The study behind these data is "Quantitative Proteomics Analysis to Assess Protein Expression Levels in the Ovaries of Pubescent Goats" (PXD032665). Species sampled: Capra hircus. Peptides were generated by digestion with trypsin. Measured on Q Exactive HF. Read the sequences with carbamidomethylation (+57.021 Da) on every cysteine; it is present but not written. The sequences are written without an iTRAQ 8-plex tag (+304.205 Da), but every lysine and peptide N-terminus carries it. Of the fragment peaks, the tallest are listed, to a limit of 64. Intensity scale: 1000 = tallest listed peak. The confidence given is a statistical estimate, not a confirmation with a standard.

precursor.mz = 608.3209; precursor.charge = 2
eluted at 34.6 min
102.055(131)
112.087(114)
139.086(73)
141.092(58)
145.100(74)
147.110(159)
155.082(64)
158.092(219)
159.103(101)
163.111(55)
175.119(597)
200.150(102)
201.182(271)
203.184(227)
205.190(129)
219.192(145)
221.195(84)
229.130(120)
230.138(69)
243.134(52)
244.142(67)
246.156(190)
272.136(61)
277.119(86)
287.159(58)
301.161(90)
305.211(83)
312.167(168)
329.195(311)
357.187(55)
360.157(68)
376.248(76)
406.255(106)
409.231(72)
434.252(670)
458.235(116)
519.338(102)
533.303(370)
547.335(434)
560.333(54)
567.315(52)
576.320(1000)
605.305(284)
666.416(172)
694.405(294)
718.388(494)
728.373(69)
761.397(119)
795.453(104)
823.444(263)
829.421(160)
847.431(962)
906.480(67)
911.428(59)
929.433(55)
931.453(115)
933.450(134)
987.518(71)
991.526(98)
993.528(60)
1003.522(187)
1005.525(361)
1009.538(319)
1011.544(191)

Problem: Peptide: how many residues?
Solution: 7 residues in total.

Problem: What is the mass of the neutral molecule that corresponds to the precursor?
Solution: Neutral mass = 2 × (m/z − 1.00728) = 1214.627 Da.

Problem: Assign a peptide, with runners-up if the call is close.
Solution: ELFEM[Oxidation]AR
How sure: 0.99
Other candidates: nothing close

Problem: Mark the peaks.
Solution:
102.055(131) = Imm-E
112.087(114) = Imm-R-NH3
139.086(73) = ?
141.092(58) = ?
145.100(74) = ?
147.110(159) = ?
155.082(64) = ?
158.092(219) = y1-NH3
159.103(101) = ?
163.111(55) = ?
175.119(597) = y1
200.150(102) = ?
201.182(271) = ?
203.184(227) = ?
205.190(129) = ?
219.192(145) = ?
221.195(84) = ?
229.130(120) = y2-NH3
230.138(69) = ?
243.134(52) = ?
244.142(67) = ?
246.156(190) = y2
272.136(61) = ?
277.119(86) = ?
287.159(58) = ?
301.161(90) = ?
305.211(83) = tag ion
312.167(168) = ?
329.195(311) = ?
357.187(55) = ?
360.157(68) = ?
376.248(76) = ?
406.255(106) = a1
409.231(72) = ?
434.252(670) = b1
458.235(116) = y4-CH4SO
519.338(102) = a2
533.303(370) = ?
547.335(434) = b2
560.333(54) = ?
567.315(52) = ?
576.320(1000) = prec-CH4SO 2+
605.305(284) = y5-CH4SO
666.416(172) = a3
694.405(294) = b3
718.388(494) = y6-CH4SO
728.373(69) = ?
761.397(119) = ?
795.453(104) = a4
823.444(263) = b4
829.421(160) = ?
847.431(962) = ?
906.480(67) = b5-CH4SO
911.428(59) = ?
929.433(55) = ?
931.453(115) = ?
933.450(134) = ?
987.518(71) = ?
991.526(98) = ?
993.528(60) = ?
1003.522(187) = ?
1005.525(361) = ?
1009.538(319) = ?
1011.544(191) = ?

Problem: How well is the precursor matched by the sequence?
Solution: Theoretical m/z 608.3209; mass error 0.0 ppm.

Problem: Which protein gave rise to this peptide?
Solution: 26S proteasome regulatory subunit 7 (PSMC2, A0A8C2XU47), residues 259 to 265.